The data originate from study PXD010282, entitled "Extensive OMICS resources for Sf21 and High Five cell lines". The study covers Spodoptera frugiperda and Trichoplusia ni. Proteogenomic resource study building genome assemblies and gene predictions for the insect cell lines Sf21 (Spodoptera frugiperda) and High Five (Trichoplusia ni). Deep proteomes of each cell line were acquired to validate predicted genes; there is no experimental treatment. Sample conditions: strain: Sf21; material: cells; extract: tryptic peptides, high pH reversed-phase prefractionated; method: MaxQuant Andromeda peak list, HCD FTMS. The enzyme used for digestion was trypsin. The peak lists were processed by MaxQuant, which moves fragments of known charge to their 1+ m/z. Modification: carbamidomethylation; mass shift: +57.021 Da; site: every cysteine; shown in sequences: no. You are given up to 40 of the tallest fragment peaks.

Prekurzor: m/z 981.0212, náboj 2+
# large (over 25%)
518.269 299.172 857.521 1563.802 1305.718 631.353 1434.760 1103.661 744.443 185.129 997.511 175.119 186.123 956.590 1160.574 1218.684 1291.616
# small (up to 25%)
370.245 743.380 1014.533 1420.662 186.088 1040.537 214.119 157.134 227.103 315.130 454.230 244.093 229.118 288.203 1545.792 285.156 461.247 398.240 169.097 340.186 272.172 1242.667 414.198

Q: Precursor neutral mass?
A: 1960.028 Da, from (m/z − 1.00728) × 2.

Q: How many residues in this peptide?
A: It has 18 residues.

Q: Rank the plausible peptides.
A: IANVEESDFVLLIGANTR 0.99

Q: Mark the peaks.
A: 518.27 is y5; 299.17 is b3; 857.52 is y8; 1563.80 is y14; 1305.72 is y12; 631.35 is y6; 1434.76 is y13; 1103.66 is y10; 744.44 is y7; 185.13 is b2; 175.12 is y1; 186.12 is internal NV-CO; 956.59 is y9; 1218.68 is y11; 370.25 is a4; 186.09 is internal AN; 214.12 is internal NV; 157.13 is a2; 229.12 is internal VE; 1545.79 is y14-H2O; 285.16 is internal ANV; 461.25 is y4; 398.24 is b4; 414.20 is internal ANVE